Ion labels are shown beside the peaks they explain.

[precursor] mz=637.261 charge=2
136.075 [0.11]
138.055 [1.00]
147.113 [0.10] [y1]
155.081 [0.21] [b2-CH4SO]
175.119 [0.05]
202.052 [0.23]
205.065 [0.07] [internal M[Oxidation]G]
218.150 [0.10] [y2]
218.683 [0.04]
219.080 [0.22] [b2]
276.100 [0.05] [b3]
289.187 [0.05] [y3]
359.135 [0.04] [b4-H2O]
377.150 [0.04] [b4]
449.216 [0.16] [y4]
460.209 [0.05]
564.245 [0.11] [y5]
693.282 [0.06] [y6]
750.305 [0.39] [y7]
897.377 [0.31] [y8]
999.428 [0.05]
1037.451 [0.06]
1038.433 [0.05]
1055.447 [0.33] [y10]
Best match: AM[Oxidation]GTFGEDC[Carbamidomethyl]AAK
Posterior probability: 99%
Modified residues: oxidation on M2 and carbamidomethylation on C9
Molecular formula: C51H80N14O20S2
Share of listed intensity explained: 58%
Cleavages seen: 10 of 11
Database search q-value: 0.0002
Taxon: Cupriavidus metallidurans
Neutral mass: 1272.507 Da
Residues whose order the peaks leave open: A1-M2

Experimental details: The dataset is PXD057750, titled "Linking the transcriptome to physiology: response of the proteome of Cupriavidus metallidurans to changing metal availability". Species of origin: Cupriavidus metallidurans CH34. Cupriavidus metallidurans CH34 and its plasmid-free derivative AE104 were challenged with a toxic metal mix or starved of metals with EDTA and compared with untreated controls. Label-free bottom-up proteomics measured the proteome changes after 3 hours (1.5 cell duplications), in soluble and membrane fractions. Ultrasonication, ultracentrifugation into soluble and membrane fractions, SP3 digestion with trypsin/Lys-C, C18 cleanup; 180 min nanoLC gradient, Orbitrap Exploris 480 with FAIMS, label-free. Recorded for this sample: medium: Tris-buffered mineral salt medium with sodium gluconate. The peptides result from digestion with trypsin. Acquisition: HCD on Orbitrap Exploris 480.